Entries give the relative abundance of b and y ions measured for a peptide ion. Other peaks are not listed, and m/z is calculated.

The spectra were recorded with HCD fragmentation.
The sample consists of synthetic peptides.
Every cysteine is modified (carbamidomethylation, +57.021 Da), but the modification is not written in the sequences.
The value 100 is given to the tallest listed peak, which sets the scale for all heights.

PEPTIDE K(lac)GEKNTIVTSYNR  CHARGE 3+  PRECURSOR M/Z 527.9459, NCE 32
175.119/12.6 "y1"
258.145/5.5 "b2"
289.162/5.1 "y2"
315.166/7.7 "b5^2"
320.656/2.0 "y5^2"
365.690/42.3 "b6^2"
387.187/2.9 "b3"
422.232/2.8 "b7^2"
452.225/21.8 "y3"
471.766/1.5 "b8^2"
515.282/3.5 "b4"
522.290/4.0 "b9^2"
539.257/32.1 "y4"
598.325/0.1 "y10^2"
629.325/15.0 "b5"
640.305/91.8 "y5"
647.338/0.3 "b11^2"
730.373/58.0 "b6"
739.373/100.0 "y6"
843.457/34.4 "b7"
852.457/6.1 "y7"
942.525/6.4 "b8"
953.505/0.2 "y8"
1130.605/0.2 "b10"

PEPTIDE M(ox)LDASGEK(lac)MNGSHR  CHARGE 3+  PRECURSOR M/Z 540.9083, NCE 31
156.593/0.6 "y2^2"
175.119/74.2 "y1"
228.619/2.4 "y4^2"
261.127/27.6 "b2"
285.641/6.1 "y5^2"
312.178/19.8 "y2"
351.161/4.4 "y6^2"
376.154/20.8 "b3"
399.210/20.3 "y3"
447.191/11.6 "b4"
451.219/17.3 "y7^2"
456.231/61.9 "y4"
515.740/7.5 "y8^2"
534.223/6.2 "b5"
544.251/29.5 "y9^2"
570.274/100.0 "y5"
587.767/30.9 "y10^2"
591.244/2.4 "b6"
623.286/30.7 "y11^2"
680.799/34.9 "y12^2"
701.315/87.7 "y6"
720.287/16.1 "b7"
901.431/19.6 "y7"
920.403/4.2 "b8"
1030.474/4.9 "y8"
1087.495/9.6 "y9"
1174.527/3.1 "y10"
1360.591/3.0 "y12"

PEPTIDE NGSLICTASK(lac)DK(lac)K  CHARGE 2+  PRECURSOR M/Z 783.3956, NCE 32
147.113/68.5 "y1"
347.229/94.8 "y2"
372.188/8.2 "b4"
462.256/24.2 "y3"
485.272/8.9 "b5"
662.372/22.4 "y4"
749.404/94.4 "y5"
820.441/62.3 "y6"
904.419/1.3 "b9"
921.489/100.0 "y7"
1194.604/0.9 "y9"

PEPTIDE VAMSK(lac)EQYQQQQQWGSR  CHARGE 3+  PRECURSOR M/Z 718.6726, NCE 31
171.113/71.2 "b2"
175.119/89.8 "y1"
262.151/24.9 "y2"
302.153/22.4 "b3"
317.159/5.2 "y5^2"
319.172/93.4 "y3"
359.676/9.5 "b6^2"
381.188/10.5 "y6^2"
423.705/5.3 "b7^2"
505.252/94.9 "y4"
569.266/6.6 "b9^2"
573.276/27.1 "y9^2"
589.301/13.4 "b5"
633.310/95.7 "y5"
697.324/24.4 "b11^2"
761.354/100.0 "b12^2"
761.369/100.0 "y6"
825.383/3.9 "b13^2"
846.403/45.7 "b7"
883.416/2.3 "y13^2"
889.427/76.1 "y7"
990.449/1.4 "b16^2"
992.453/22.5 "y15^2"
1009.466/15.8 "b8"
1017.486/71.5 "y8"
1137.525/1.2 "b9"
1145.545/12.6 "y9"
1265.583/3.3 "b10"
1308.608/11.5 "y10"
1393.642/2.0 "b11"
1436.667/3.7 "y11"
1565.709/2.0 "y12"

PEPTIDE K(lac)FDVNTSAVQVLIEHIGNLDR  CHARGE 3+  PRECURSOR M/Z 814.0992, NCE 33
175.119/77.3 "y1"
348.192/42.7 "b2"
403.230/10.3 "y3"
463.219/100.0 "b3"
477.244/13.9 "y8^2"
574.294/37.5 "y5"
687.378/20.0 "y6"
753.425/15.1 "y13^2"
824.437/42.4 "y7"
832.460/13.9 "y15^2"
882.984/16.6 "y16^2"
940.005/31.3 "y17^2"
953.480/86.5 "y8"
1047.053/28.1 "y19^2"
1066.564/53.7 "y9"
1179.648/75.0 "y10"
1278.716/40.7 "y11"
1374.726/25.1 "b12"
1406.775/51.3 "y12"
1505.844/19.5 "y13"
1576.881/15.6 "y14"
1663.913/14.3 "y15"

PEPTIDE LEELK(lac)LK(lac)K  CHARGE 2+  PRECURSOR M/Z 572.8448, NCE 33
147.113/12.3 "y1"
243.134/51.9 "b2"
343.192/8.2 "b5^2"
347.229/76.0 "y2"
372.177/9.9 "b3"
460.313/24.7 "y3"
485.261/7.3 "b4"
685.377/26.6 "b5"
798.461/3.3 "b6"
1031.598/100.0 "y7"

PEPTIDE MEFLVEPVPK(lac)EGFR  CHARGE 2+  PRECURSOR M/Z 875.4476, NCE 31
175.119/31.4 "y1"
261.090/61.4 "b2"
322.187/2.8 "y2"
379.209/7.4 "y3"
408.159/63.4 "b3"
501.274/4.2 "y8^2"
508.251/10.2 "y4"
521.243/22.3 "b4"
620.311/5.5 "b5"
708.367/2.5 "y5"
788.392/2.2 "b13^2"
805.420/32.5 "y6"
904.489/6.4 "y7"
1001.541/100.0 "y8"
1130.584/41.4 "y9"
1229.652/25.3 "y10"
1342.737/3.5 "y11"